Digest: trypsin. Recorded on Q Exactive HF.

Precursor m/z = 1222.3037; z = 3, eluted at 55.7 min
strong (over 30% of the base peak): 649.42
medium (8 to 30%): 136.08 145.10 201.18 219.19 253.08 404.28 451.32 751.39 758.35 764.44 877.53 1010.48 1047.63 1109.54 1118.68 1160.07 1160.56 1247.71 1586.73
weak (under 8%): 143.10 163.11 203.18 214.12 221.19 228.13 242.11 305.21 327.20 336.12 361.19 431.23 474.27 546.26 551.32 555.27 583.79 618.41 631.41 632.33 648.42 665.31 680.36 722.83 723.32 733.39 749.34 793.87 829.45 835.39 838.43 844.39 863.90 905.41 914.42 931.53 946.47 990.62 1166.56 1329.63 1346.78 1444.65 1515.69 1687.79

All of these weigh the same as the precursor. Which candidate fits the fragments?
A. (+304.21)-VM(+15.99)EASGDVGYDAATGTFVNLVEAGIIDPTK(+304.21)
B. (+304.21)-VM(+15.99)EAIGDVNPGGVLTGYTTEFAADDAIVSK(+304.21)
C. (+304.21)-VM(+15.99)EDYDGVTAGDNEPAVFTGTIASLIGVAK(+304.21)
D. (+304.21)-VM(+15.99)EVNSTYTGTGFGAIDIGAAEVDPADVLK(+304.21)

A

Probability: 99%
Marked peaks: imm(Y) (136.08); int. VN (214.12); int. NL (228.13); int. VNL (327.20); int. GYD (336.12); int. FVN (361.19); b1 (404.28); y1 (451.32); int. FVNL (474.27); b2 (551.32); y3-H2O (631.41); y3 (649.42); b3 (680.36); b4-H2O (733.39); b4 (751.39); y4 (764.44); b5 (838.43); y5 (877.53); b7-CH4SO (946.47); y6 (990.62); b7 (1010.48); y7 (1047.63); b8 (1109.54); y8 (1118.68); b9 (1166.56); y9 (1247.71); b10 (1329.63); y10 (1346.78); b11 (1444.65); b12 (1515.69); b13 (1586.73); b14 (1687.79)